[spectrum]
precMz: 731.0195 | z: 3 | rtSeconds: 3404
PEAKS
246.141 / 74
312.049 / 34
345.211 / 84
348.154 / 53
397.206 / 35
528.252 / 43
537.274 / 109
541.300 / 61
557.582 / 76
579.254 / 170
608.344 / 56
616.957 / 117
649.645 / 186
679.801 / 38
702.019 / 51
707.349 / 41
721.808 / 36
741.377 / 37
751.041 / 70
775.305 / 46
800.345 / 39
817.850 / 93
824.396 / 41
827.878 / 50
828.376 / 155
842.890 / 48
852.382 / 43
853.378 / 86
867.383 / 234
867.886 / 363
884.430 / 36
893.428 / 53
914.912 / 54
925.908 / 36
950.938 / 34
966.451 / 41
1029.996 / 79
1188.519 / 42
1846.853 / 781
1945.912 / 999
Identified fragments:
y2 246.141
y3 345.211
b9++ 537.274
b14++ 817.850
b15++ 867.383
b16 1846.853
b17 1945.912
b18++ 1029.996
b16-H2O++ 914.912
internal-PSY 348.154
b15++ isotope 867.886
Candidate: YKPSYTPHVDC(+57.02)GDNVIVIN, 0.85
Mods: carbamidomethylation on C11
Chemical formula: C97H147N25O31S
Monoisotopic mass: 2190.0416 Da
Matched intensity: 62%
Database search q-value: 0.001
Source protein: Large ribosomal subunit protein uL13 (rplM, A0A1M5GAA6)
Protein's organism: Flavobacterium johnsoniae
Precursor neutral mass: 2190.037 Da
Termini: one end was not made by the enzyme

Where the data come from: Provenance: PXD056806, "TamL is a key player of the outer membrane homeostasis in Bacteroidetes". The sample under study is from Flavobacterium johnsoniae. Sample conditions: medium: CYE medium. The digesting enzyme was trypsin. MS/MS acquired on timsTOF Pro.